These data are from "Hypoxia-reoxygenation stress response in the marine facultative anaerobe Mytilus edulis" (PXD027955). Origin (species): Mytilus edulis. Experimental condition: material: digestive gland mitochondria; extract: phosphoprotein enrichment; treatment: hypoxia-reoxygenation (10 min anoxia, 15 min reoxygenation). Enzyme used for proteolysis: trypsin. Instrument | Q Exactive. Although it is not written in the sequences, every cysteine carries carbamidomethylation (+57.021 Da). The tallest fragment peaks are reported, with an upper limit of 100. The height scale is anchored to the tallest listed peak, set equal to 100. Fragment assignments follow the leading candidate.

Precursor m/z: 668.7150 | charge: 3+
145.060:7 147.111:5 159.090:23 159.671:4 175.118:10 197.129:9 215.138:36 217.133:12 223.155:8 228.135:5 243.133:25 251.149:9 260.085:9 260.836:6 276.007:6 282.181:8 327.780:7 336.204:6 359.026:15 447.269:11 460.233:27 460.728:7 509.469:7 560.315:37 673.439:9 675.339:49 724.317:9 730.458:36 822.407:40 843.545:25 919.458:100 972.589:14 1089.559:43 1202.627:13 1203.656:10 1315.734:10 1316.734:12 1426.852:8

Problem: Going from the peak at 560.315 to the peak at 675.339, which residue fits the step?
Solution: Subtraction gives 115.024, which matches the residue mass of aspartate (D) (115.027).

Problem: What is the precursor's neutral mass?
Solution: By the relation M = (m/z − 1.00728) × 3, M is 2003.123 Da.

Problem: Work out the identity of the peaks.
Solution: {"175.118": "y1", "560.315": "y5", "675.339": "y6", "822.407": "y7", "919.458": "y8", "460.233": "y8++", "1089.559": "y10", "1315.734": "y12", "243.133": "b2", "972.589": "b9", "215.138": "a2", "197.129": "int. PV", "223.155": "int. LH-CO", "251.149": "int. LH", "447.269": "int. PVLH", "673.439": "int. PVLHLL", "1316.734": "y12 isotope"}

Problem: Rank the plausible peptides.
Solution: IEPVLHLLGIPFDTNVAR - 99%

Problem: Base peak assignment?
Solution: mz=919.458; ion=y8; description=the last 8 residues (PFDTNVAR), charge 1+

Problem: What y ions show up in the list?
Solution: y1, y5, y6, y7, y8, y10 and y12.

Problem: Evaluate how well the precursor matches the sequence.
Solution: Error in ppm: +1.4 (calculated m/z 668.7141).